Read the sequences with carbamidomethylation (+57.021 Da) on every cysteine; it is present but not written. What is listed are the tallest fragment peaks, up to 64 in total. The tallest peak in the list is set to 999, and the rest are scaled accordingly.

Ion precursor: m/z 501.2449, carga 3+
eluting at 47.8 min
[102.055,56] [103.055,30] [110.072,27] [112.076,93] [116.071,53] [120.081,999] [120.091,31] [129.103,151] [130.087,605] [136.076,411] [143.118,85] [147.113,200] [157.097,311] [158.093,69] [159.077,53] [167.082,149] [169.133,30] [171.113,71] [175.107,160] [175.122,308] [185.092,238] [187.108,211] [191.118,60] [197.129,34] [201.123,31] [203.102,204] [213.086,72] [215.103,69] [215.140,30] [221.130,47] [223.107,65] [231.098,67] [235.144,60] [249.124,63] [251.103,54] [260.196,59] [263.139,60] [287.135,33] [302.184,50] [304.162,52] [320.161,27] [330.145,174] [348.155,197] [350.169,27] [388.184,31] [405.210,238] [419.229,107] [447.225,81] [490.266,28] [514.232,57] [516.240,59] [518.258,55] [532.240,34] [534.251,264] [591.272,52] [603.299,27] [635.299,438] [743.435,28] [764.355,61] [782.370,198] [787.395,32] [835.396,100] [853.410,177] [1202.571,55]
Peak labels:
y1+: 175.122
y2+: 304.162
y3+: 405.210
y4+: 534.251
y5+: 635.299
y6+: 782.370
y7+: 853.410
y10+: 1202.571
b2+: 203.102
y1-NH3+: 158.093
y2-NH3+: 287.135
y3-NH3+: 388.184
y4-H2O+: 516.240
y6-H2O+: 764.355
y7-H2O+: 835.396
b2-H2O+: 185.092
b5-H2O+: 532.240
a2+: 175.107
int. VA-CO: 143.118
int. VA: 171.113
int. TE-H2O: 213.086
int. FT-CO: 221.130
int. SY-CO: 223.107
int. TE: 231.098
int. YV-CO: 235.144
int. FT: 249.124
int. SY: 251.103
int. YV: 263.139
int. AFT: 320.161
int. PSY-H2O: 330.145
int. PSY: 348.155
int. SYV: 350.169
int. VAFT: 419.229
int. PSYV: 447.225
int. PSYVA: 518.258
imm(E): 102.055
imm(F): 120.081
imm(Y): 136.076
Possible peptides: {"TTPSYVAFTETER": 0.99}
Modified residues: none
Calculated mass: 1500.7096 Da
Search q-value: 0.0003
From protein: Protein heat shock protein Hsp70 (HSP70A, B7FQ84)
Residues whose order the peaks leave open: S4-V6

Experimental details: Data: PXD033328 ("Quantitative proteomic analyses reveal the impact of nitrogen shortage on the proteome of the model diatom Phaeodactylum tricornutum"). Organism(s): Phaeodactylum tricornutum. Sample conditions: strain: Pt1 CCMP2561; material: cells; time: 7 days. Enzyme: trypsin. Acquired on Q Exactive HF with HCD.